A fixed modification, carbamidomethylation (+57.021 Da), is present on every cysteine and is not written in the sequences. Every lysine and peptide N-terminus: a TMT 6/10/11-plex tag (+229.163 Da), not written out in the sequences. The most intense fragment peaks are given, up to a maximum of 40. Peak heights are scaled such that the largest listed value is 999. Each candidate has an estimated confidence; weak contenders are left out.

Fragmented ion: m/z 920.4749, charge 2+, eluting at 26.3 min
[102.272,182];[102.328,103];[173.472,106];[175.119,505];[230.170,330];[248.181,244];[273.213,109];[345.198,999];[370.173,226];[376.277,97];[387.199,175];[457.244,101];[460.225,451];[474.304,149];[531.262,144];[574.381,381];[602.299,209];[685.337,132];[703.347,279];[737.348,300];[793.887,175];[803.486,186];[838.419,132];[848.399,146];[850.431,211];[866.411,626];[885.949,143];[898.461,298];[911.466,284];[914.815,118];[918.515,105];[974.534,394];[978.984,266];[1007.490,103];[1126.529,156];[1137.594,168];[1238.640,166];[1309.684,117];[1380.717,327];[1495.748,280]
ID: N[Deamidated]DAATYPYLTLPDR
Confidence: 0.99
Mods: deamidation on N1
Molecular formula: C80[13C]4H127N18[15N]O27
Explained intensity: 65%
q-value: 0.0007
Source protein: Kringle domain-containing protein (CHLRE_05g240900v5, A0A2K3DT71)
Observed mass: 1838.935 Da
Order not shown by the fragments: P7-Y8, L9-L11, P12-D13
Identified fragments: 175.119 = y1 | 230.170 = intact tag | 345.198 = b1 | 370.173 = y3-17 | 387.199 = y3 | 460.225 = b2 | 531.262 = b3 | 602.299 = b4 | 685.337 = b5-18 | 703.347 = b5 | 838.419 = a6 | 848.399 = b6-18 | 866.411 = b6 | 911.466 = parent-18(2+) | 974.534 = y8 | 1126.529 = b8 | 1137.594 = y9 | 1238.640 = y10 | 1309.684 = y11 | 1380.717 = y12 | 1495.748 = y13

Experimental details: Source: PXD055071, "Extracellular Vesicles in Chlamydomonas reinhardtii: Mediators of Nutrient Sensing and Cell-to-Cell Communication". Origin (species): Chlamydomonas reinhardtii. Experimental condition: material: extracellular vesicles from culture medium. The protease here was trypsin. Acquisition: HCD on Orbitrap Fusion.